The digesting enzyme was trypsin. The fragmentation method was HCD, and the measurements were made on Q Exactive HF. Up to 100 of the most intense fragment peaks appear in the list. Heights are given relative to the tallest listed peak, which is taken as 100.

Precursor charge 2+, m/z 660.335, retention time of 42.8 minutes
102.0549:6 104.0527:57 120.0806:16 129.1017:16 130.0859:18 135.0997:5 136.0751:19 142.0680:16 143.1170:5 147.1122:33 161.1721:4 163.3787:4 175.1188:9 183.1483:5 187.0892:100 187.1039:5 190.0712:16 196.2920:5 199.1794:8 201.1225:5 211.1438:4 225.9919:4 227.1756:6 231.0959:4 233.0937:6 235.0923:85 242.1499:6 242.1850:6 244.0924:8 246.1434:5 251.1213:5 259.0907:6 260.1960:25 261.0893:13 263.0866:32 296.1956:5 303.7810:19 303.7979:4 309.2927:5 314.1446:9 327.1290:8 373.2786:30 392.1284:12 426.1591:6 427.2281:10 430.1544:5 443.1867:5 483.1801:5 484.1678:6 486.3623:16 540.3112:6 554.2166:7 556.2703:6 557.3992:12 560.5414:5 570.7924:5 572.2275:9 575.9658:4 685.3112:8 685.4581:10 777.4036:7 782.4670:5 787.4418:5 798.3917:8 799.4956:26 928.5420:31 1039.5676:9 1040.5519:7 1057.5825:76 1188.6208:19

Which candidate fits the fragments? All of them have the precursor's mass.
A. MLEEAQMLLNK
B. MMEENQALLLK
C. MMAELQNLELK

MMEENQALLLK, option B. The b and y ions that match come to 2 for A, 12 for B and 5 for C.

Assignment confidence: 99%
Interpreted peaks:
a2 235.09
y9 1057.58
imm. M 104.05
y1 147.11
b2 263.09
y8 928.54
y3 373.28
y7 799.50
y2 260.20
y10 1188.62
y1-NH3 130.09
y1-H2O 129.10
y4 486.36
int. ME 261.09
b3 392.13
y5 557.40
int. NQAL 427.23
y6 685.46
y9-H2O 1039.57
int. NQA 314.14
int. EN 244.09
int. LL-CO 199.18
y9-NH3 1040.55
imm. E 102.05
y2-H2O 242.19
int. ME-CO 233.09
int. EE 259.09
int. LL 227.18
int. ENQA 443.19
y7-NH3 782.47
int. EE-CO 231.10